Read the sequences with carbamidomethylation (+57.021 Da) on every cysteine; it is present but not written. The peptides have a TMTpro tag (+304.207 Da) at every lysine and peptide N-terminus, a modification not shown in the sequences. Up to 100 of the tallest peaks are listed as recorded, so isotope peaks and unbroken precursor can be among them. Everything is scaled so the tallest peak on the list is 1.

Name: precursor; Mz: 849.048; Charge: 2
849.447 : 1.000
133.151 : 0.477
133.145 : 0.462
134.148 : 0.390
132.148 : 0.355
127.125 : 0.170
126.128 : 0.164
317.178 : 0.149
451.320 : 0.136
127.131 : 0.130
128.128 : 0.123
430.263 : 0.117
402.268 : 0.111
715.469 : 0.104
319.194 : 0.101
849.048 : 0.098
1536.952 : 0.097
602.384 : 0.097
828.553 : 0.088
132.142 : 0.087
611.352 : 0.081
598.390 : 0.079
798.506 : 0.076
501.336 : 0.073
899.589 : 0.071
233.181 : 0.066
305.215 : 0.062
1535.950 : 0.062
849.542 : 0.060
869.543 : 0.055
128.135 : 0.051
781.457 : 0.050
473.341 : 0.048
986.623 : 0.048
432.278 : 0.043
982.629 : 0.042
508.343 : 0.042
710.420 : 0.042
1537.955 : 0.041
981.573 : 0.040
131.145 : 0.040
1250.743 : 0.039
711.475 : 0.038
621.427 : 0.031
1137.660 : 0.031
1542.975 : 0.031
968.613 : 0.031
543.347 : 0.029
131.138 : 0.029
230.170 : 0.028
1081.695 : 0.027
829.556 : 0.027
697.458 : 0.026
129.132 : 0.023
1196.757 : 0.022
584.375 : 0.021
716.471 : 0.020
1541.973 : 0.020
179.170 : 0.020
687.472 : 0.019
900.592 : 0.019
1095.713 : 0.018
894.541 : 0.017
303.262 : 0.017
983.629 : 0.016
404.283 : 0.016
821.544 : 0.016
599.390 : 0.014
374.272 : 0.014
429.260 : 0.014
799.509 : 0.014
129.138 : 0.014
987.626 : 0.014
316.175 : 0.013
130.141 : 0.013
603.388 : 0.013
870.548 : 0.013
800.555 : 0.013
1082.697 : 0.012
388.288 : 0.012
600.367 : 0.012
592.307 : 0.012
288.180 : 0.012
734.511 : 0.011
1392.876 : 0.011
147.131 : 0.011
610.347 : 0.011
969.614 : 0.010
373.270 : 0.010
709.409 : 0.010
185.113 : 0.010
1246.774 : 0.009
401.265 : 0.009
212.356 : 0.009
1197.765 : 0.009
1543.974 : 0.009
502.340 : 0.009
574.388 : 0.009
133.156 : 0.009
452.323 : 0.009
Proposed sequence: PVTLLASLFK, probability 0.99
Elemental formula: C69[13C]14H139N13[15N]4O19
Theoretical neutral mass: 1696.0784 Da
Bonds covered: 9 of 9
Source protein: CCA tRNA nucleotidyltransferase 1, mitochondrial (TRNT1, Q96Q11)
Residues: 292-301
Organism: Homo sapiens
Neutral mass: 1696.081 Da
Interpreted peaks: reporter at 126.13; reporter at 127.13; reporter at 127.13; reporter at 128.13; reporter at 128.14; reporter at 129.13; reporter at 129.14; reporter at 130.14; reporter at 131.14; reporter at 131.15; reporter at 132.14; reporter at 132.15; reporter at 133.15; reporter at 133.15; reporter at 133.16; reporter at 134.15; intact tag at 305.22; a1+ at 374.27; b1+ at 402.27; y1+ at 451.32; y1+ isotope at 452.32; a2+ at 473.34; b2+ at 501.34; b2+ isotope at 502.34; a3+ at 574.39; b3-H2O+ at 584.38; y2+ at 598.39; y2+ isotope at 599.39; b3+ at 602.38; b3+ isotope at 603.39; a4+ at 687.47; b4-H2O+ at 697.46; y3+ at 711.48; b4+ at 715.47; b4+ isotope at 716.47; y4+ at 798.51; y4+ isotope at 799.51; a5+ at 800.56; b5+ at 828.55; b5+ isotope at 829.56; p++ at 849.05; p++ isotope at 849.54; y5+ at 869.54; y5+ isotope at 870.55; b6+ at 899.59; b6+ isotope at 900.59; b7-H2O+ at 968.61; b7-H2O+ isotope at 969.61; y6+ at 982.63; y6+ isotope at 983.63; b7+ at 986.62; b7+ isotope at 987.63; b8-H2O+ at 1081.70; b8-H2O+ isotope at 1082.70; y7+ at 1095.71; y8+ at 1196.76; y8+ isotope at 1197.77; b9+ at 1246.77

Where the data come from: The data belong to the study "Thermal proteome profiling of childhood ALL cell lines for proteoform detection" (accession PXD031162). The sample was sourced from Homo sapiens. Thermal proteome profiling of 20 childhood B cell precursor acute lymphoblastic leukemia cell lines was used to detect functional proteoform groups from peptide melting curves and to link proteoform thermal stability to drug sensitivity. Each TMTpro 16-plex set combines eight heating temperatures (41–63 °C) of two cell lines and was deeply fractionated by HiRIEF before LC-MS/MS. The sample: material: cells; health: childhood B cell precursor acute lymphoblastic leukemia; extract: soluble protein after heat treatment; fraction: 56. Proteolytic enzyme: trypsin. Peptides were fragmented with HCD and the spectra were recorded on Q Exactive HF.